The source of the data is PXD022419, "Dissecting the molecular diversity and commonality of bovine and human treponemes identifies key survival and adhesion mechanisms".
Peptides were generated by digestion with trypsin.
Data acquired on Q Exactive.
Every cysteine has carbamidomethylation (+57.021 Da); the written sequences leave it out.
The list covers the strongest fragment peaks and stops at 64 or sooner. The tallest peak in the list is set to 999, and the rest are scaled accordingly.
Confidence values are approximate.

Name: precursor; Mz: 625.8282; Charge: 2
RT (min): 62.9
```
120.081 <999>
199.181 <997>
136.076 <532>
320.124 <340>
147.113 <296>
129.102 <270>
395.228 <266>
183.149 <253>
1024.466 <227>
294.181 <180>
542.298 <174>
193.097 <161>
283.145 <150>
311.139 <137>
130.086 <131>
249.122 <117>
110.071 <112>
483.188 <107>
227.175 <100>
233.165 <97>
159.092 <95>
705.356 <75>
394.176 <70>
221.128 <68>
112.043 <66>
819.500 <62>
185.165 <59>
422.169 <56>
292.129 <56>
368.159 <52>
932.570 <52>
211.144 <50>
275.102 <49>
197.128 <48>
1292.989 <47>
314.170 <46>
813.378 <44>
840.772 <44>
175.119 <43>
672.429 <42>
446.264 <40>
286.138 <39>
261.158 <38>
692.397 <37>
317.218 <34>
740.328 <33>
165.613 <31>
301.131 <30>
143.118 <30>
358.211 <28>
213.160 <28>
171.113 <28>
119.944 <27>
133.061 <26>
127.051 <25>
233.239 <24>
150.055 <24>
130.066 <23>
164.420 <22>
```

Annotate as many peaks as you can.
147.113 y_1 | 294.181 y_2 | 395.228 y_3 | 542.298 y_4 | 705.356 y_5 | 1024.466 y_8 | 227.175 b_2 | 129.102 y_1-H2O | 130.086 y_1-NH3 | 199.181 a_2 | 221.128 internal-FT-CO | 249.122 internal-FT | 283.145 internal-FY-CO | 286.138 internal-IDG | 311.139 internal-FY | 320.124 internal-DGF | 368.159 internal-GFY | 483.188 internal-DGFY | 120.081 immonium F | 136.076 immonium Y

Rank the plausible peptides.
IIDGFYFTFK (99%)

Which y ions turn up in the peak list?
y1, y2, y3, y4, y5 and y8.

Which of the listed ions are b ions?
b2.